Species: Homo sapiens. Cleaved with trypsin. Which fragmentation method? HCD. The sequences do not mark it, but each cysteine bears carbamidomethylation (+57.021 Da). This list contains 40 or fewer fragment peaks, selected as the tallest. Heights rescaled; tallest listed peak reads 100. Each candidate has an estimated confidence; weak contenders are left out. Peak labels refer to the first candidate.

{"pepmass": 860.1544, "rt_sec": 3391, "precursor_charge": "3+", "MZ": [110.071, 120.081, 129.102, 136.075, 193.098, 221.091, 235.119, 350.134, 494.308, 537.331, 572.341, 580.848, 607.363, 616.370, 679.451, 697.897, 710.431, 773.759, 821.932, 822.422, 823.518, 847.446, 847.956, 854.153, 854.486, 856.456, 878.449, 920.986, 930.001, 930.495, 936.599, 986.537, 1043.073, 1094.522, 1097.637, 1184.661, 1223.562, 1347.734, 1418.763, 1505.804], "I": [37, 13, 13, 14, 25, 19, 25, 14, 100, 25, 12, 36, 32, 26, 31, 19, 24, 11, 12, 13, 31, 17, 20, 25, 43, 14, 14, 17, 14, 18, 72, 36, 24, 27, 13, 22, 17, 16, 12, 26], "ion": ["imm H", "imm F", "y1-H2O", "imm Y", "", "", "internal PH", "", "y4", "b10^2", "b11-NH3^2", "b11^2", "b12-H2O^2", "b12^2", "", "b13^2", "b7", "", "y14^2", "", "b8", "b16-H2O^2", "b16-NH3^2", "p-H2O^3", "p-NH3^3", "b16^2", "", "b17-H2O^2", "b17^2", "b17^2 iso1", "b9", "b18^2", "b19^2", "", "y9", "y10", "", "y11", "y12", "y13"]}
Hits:
  RAALLNAILHSAYSETFLLPHLK, very strong
PTMs: none
Chemical formula: C120H192N32O31
Precursor error: -0.7 ppm
Matched intensity: 82%
Backbone bonds with an ion: 12 of 22
From protein: Nucleolar protein 11 (NOL11, Q9H8H0)
Protein positions: 584-606
Species: Homo sapiens
Order taken from the database: R1-A7, E15-T16, P20-K23